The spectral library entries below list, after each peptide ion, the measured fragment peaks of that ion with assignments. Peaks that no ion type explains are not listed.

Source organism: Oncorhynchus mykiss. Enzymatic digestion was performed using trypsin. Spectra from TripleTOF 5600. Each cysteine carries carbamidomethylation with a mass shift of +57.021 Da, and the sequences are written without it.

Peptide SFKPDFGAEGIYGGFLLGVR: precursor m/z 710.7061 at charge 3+
207.113, 10 [a2+]
235.105, 7 [b2+]
263.104, 7 [int. DF]
331.209, 11 [y3+]
360.154, 6 [int. PDF]
363.208, 6 [b3+]
444.290, 13 [y4+]
617.256, 6 [int. PDFGAE]
704.433, 14 [y6+]
761.456, 16 [y7+]
779.383, 7 [b7+]
818.491, 100 [y8+]
850.415, 8 [b8+]
981.547, 82 [y9+]
1036.471, 39 [b10+]
1149.554, 13 [b11+]
1151.660, 9 [y11+]
ID confidence: 99%

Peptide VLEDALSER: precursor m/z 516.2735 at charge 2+
201.125, 3 [int. LS]
316.114, 3 [int. EDA]
391.193, 9 [y3+]
575.317, 16 [y5+]
690.338, 26 [y6+]
819.380, 100 [y7+]
932.463, 18 [y8+]
ID confidence: 99%